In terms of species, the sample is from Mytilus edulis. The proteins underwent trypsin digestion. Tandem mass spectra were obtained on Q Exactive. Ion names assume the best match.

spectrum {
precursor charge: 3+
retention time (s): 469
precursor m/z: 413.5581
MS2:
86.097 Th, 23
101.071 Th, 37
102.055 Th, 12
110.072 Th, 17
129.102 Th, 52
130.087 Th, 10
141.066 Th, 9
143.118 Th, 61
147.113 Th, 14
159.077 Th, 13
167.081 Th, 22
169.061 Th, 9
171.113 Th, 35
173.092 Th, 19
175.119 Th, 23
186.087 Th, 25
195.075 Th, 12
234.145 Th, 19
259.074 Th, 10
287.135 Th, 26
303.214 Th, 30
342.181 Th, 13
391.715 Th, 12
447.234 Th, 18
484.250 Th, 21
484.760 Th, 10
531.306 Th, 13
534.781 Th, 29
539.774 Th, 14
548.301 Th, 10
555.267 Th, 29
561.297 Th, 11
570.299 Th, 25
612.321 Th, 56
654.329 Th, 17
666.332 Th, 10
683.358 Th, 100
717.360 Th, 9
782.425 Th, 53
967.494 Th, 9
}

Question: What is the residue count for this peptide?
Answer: Its length is 12 residues.

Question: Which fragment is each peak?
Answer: y1 +K at 147.11 | y2 +R at 303.21 | y5 +GHD at 612.32 | y6 +A at 683.36 | y6^2 at 342.18 | y7 +V at 782.43 | y7^2 at 391.72 | y10^2 +TGQ at 534.78 | y11^2 +A at 570.30 | b2 +VA at 171.11 | y1-H2O at 129.10 | y1-NH3 at 130.09 | y6-NH3 at 666.33 | y8-NH3^2 at 447.23 | y11-H2O^2 at 561.30 | a2 at 143.12 | internal-TG-H2O at 141.07 | internal-TG at 159.08 | internal-AT at 173.09 | internal-GQ at 186.09 | internal-TGQ at 287.14 | Q immonium at 101.07 | H immonium at 110.07

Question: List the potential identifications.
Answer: VATGQVAGHDRK 99%